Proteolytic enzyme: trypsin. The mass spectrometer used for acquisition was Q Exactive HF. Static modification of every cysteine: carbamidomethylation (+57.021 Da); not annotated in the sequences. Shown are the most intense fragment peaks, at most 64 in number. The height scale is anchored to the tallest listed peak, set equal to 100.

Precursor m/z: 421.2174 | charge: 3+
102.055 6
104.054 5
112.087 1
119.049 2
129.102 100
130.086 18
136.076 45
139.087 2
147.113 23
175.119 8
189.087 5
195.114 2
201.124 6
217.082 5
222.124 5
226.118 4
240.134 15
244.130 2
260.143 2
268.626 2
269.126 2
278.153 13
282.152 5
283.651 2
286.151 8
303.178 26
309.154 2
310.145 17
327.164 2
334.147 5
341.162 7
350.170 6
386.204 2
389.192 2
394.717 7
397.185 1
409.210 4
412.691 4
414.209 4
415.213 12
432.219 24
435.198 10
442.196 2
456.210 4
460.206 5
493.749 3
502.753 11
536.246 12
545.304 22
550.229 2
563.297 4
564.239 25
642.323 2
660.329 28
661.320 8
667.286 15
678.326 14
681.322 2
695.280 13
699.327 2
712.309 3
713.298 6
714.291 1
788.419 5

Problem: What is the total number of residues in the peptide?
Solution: Residues: 10.

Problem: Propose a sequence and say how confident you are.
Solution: EKSEKDLEQR 99%

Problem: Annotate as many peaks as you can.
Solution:
175.119  y1 +R
303.178  y2 +Q
432.219  y3 +E
545.304  y4 +L
660.329  y5 +D
788.419  y6 +K
394.717  y6 2+
502.753  y8 2+ +SE
286.151  y2-NH3
414.209  y3-H2O
642.323  y5-H2O
386.204  y6-NH3 2+
493.749  y8-H2O 2+
240.134  b2-H2O
327.164  b3-H2O
456.210  b4-H2O
699.327  b6-H2O
350.170  b6-H2O 2+
102.055  a1
415.213  precursor-H2O 3+
460.206  int. SEKD
112.087  Imm-R-NH3

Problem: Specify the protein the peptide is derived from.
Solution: V-type proton ATPase subunit D (ATP6V1D, Q9Y5K8), residues 214 to 223.

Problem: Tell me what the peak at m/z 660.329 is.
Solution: m/z 660.329 = y5; the last 5 residues (DLEQR), charge 1+.

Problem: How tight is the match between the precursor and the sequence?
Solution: That is an error of -0.5 ppm, since the calculated m/z is 421.2176.

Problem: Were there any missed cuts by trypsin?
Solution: Uncut after K2 and K5; total 2.